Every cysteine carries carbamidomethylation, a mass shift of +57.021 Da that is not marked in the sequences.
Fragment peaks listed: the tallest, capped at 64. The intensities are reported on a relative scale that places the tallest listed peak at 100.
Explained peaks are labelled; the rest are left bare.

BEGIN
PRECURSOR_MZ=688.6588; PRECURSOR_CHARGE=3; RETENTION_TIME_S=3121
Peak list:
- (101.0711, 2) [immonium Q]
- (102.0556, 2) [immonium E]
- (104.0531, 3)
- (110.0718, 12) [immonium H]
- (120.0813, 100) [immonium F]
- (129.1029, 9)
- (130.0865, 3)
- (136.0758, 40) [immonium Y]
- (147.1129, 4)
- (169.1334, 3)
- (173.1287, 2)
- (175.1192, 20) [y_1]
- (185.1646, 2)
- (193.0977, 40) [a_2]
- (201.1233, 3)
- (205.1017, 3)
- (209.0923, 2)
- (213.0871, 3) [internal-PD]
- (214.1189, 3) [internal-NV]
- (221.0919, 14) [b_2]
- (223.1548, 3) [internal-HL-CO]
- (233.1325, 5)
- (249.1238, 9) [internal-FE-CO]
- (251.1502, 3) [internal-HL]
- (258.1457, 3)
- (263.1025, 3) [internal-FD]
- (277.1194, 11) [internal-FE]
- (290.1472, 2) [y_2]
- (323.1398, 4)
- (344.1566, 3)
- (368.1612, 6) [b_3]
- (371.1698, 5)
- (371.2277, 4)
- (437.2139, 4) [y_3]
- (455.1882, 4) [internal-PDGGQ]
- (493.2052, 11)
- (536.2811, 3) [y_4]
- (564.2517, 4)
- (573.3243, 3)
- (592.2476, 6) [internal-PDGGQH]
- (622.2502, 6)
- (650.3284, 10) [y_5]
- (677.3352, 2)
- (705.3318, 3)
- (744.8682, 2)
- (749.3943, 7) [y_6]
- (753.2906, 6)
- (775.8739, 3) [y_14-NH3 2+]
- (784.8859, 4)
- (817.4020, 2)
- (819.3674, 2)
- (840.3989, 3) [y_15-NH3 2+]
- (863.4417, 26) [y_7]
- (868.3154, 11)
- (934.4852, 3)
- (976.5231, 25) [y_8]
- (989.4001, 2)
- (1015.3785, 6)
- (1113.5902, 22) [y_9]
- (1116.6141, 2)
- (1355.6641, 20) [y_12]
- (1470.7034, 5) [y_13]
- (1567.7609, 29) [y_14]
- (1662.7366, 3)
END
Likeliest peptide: GYFEPDGGQHLNVNVFDR
Certainty: 0.99
Runners-up: none
Modified residues: none
Calculated monoisotopic mass: 2062.9497 Da
Explained intensity: 77%
Backbone bonds with an ion: 14 of 17
Precursor neutral mass: 2062.955 Da
Residues whose order the peaks leave open: G1-Y2, G7-Q9
Probable second peptide in the scan: IKEAEYTVLFDMEGCEK (3+), giving 147.1129 -> y_1, 371.2277 -> b_3, 493.2052 -> y_4, 622.2502 -> y_5, 753.2906 -> y_6, 868.3154 -> y_7, 934.4852 -> b_8

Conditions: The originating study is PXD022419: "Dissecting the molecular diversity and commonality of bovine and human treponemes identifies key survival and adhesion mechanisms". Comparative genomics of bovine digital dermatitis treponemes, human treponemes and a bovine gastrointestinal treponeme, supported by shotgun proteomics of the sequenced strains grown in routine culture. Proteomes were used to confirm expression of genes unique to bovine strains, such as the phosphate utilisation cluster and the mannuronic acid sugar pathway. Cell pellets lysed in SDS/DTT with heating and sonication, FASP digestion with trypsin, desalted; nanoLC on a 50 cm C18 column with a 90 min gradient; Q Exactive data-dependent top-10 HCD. For digestion, trypsin was used. Measured on Q Exactive.